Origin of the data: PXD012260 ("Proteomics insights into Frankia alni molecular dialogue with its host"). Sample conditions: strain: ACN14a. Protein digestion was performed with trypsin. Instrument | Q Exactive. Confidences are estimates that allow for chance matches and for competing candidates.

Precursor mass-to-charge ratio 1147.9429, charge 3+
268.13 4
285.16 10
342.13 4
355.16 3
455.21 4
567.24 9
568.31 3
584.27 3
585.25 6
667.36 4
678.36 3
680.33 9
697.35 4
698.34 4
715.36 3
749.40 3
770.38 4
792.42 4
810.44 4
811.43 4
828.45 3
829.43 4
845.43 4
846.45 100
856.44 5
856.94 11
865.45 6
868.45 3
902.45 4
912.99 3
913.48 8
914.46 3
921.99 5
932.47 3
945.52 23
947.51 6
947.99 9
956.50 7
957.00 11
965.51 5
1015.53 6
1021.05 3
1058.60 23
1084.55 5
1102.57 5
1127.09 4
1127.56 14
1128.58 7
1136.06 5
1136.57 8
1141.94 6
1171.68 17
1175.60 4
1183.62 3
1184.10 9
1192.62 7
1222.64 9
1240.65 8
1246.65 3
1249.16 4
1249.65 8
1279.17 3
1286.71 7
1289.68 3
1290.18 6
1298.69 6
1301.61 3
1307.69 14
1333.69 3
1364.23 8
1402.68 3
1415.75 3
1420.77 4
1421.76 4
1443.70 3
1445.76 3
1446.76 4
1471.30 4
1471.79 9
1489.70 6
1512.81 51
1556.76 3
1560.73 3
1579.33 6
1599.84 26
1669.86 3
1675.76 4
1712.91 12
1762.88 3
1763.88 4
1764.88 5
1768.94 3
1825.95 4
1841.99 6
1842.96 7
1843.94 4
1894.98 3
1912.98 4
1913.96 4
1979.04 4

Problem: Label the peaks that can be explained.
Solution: 678.36 is y6 | 749.40 is y7 | 846.45 is y8 | 945.52 is y9 | 1058.60 is y10 | 1171.68 is y11 | 1286.71 is y12 | 1415.75 is y13 | 1512.81 is y14 | 1599.84 is y15 | 1712.91 is y16 | 1841.99 is y17 | 1979.04 is y18 | 1222.64 is y23++ | 1279.17 is y24++ | 1307.69 is y25++ | 1364.23 is y26++ | 1420.77 is y27++ | 1471.30 is y28++ | 1579.33 is y30++ | 285.16 is b3 | 715.36 is b7 | 828.45 is b8 | 865.45 is b17++ | 1842.96 is b18 | 921.99 is b18++ | 965.51 is b19++ | 1136.06 is b22++ | 1249.16 is b24++ | 1298.69 is b25++ | 829.43 is y8-NH3 | 268.13 is b3-NH3 | 355.16 is b4-NH3 | 584.27 is b6-H2O | 585.25 is b6-NH3 | 697.35 is b7-H2O | 698.34 is b7-NH3 | 810.44 is b8-H2O | 811.43 is b8-NH3 | 868.45 is b9-NH3 | 1175.60 is b12-NH3 | 1246.65 is b13-NH3 | 1333.69 is b14-NH3 | 1446.76 is b15-NH3 | 792.42 is b16-NH3++ | 856.44 is b17-H2O++ | 856.94 is b17-NH3++ | 1825.95 is b18-NH3 | 912.99 is b18-H2O++ | 913.48 is b18-NH3++ | 1912.98 is b19-NH3 | 956.50 is b19-H2O++ | 957.00 is b19-NH3++ | 1127.56 is b22-NH3++ | 1183.62 is b23-H2O++ | 1184.10 is b23-NH3++ | 1240.65 is b24-NH3++ | 1289.68 is b25-H2O++ | 1290.18 is b25-NH3++ | 1141.94 is precursor-H2O+++ | 342.13 is PED internal | 455.21 is PEDI internal | 1136.57 is b22++ M+1 | 1471.79 is y28++ M+1

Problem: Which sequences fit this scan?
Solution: QGVSETLLGLGHASLHELSPEDILVPAGFAIDR
Certainty: 99%

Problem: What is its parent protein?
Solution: FMN-dependent alpha-hydroxy acid dehydrogenase (FRAAL3579, Q0RJT8), residues 358 to 390.

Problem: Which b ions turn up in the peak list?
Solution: b3, b7, b8, b17, b18, b19, b22, b24 and b25.

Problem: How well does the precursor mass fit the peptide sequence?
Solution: We calculate m/z 1147.9386, so the error is +3.7 ppm.